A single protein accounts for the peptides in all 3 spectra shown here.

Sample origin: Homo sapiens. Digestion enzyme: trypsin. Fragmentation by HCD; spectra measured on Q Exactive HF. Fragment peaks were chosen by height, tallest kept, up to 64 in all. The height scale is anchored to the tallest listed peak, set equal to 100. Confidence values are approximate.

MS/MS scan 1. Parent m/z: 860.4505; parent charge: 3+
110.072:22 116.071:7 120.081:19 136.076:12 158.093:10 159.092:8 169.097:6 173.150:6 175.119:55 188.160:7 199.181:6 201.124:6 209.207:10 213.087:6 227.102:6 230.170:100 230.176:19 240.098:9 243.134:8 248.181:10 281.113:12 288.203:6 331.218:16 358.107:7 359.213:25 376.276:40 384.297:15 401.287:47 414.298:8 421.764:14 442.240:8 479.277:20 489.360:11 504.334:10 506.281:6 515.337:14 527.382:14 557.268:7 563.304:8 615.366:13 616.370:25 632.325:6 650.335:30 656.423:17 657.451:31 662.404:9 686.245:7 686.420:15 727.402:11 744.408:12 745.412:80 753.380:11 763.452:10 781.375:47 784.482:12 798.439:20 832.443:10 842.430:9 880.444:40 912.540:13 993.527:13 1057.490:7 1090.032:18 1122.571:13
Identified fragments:
175.119	y_1+
288.203	y_2+
401.287	y_3+
686.420	y_6+
421.764	y_7++
479.277	y_8++
359.213	b_1+
506.281	b_2+
563.304	b_3+
650.335	b_4+
781.375	b_5+
880.444	b_6+
993.527	b_7+
1122.571	b_8+
1090.032	b_18++
158.093	y_1-NH3+
632.325	b_4-H2O+
331.218	a_1+
753.380	a_5+
442.240	int(DRGI)
120.081	imm(F)
230.170	whole tag
Likeliest peptide: [TMT6plex]-EFGSMVLELNASDDRGIDIIR
Certainty: 99%
Alternative assignments: n/a

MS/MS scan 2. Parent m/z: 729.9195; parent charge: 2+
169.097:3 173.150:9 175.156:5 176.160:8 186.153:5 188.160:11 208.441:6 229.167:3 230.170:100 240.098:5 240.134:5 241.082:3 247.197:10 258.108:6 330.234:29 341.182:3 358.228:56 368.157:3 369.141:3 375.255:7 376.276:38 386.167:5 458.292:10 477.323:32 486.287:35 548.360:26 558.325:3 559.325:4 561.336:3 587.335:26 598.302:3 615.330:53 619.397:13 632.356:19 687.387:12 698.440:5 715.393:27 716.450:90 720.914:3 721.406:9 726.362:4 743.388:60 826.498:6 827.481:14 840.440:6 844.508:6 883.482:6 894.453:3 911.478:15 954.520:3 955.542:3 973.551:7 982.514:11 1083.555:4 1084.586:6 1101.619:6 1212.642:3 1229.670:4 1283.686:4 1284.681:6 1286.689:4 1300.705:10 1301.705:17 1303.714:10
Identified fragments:
376.276	y_1+
477.323	y_2+
548.360	y_3+
619.397	y_4+
716.450	y_5+
844.508	y_6+
973.551	y_7+
1101.619	y_8+
358.228	b_1+
486.287	b_2+
615.330	b_3+
743.388	b_4+
840.440	b_5+
911.478	b_6+
982.514	b_7+
1083.555	b_8+
698.440	y_5-H2O+
826.498	y_6-H2O+
827.481	y_6-NH3+
955.542	y_7-H2O+
1084.586	y_8-NH3+
598.302	b_3-NH3+
726.362	b_4-NH3+
894.453	b_6-NH3+
330.234	a_1+
458.292	a_2+
587.335	a_3+
715.393	a_4+
883.482	a_6+
954.520	a_7+
720.914	prec-H2O++
721.406	prec-NH3++
169.097	int(PA)
240.098	int(QE-H2O)
240.134	int(PAA)
258.108	int(QE)
341.182	int(PAAT)
368.157	int(QEQ-H2O)
386.167	int(QEQ)
230.170	whole tag
Likeliest peptide: [TMT6plex]-QQEQPAATK[TMT6plex]
Certainty: 99%
Alternative assignments: n/a

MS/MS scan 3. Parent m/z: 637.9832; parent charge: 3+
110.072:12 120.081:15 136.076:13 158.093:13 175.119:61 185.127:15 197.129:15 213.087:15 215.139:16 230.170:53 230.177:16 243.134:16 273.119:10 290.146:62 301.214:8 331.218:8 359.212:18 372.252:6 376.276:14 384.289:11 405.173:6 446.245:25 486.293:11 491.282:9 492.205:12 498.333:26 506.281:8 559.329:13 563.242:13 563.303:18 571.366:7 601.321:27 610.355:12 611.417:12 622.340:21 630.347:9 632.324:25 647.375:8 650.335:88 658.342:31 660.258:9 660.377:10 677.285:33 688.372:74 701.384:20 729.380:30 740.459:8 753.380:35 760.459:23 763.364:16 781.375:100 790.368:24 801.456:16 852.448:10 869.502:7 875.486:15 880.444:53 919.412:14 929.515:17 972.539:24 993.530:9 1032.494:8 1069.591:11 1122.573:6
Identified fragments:
175.119	y_1+
290.146	y_2+
405.173	y_3+
492.205	y_4+
563.242	y_5+
677.285	y_6+
790.368	y_7+
919.412	y_8+
1032.494	y_9+
359.212	b_1+
506.281	b_2+
563.303	b_3+
650.335	b_4+
781.375	b_5+
880.444	b_6+
993.530	b_7+
1122.573	b_8+
158.093	y_1-NH3+
273.119	y_2-NH3+
660.258	y_6-NH3+
632.324	b_4-H2O+
763.364	b_5-H2O+
331.218	a_1+
622.340	a_4+
753.380	a_5+
852.448	a_6+
215.139	int(LE-CO)
243.134	int(LE)
120.081	imm(F)
230.170	whole tag
Likeliest peptide: [TMT6plex]-EFGSMVLELNASDDR
Certainty: 99%
Alternative assignments: n/a

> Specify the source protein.
Replication factor C subunit 5 (RFC5, P40937).

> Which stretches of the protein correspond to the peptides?
QQEQPAATK (8-16), EFGSMVLELNASDDR (82-96), EFGSMVLELNASDDRGIDIIR (82-102).

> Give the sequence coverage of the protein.
The coverage comes to 30 of 340 residues, or 9%.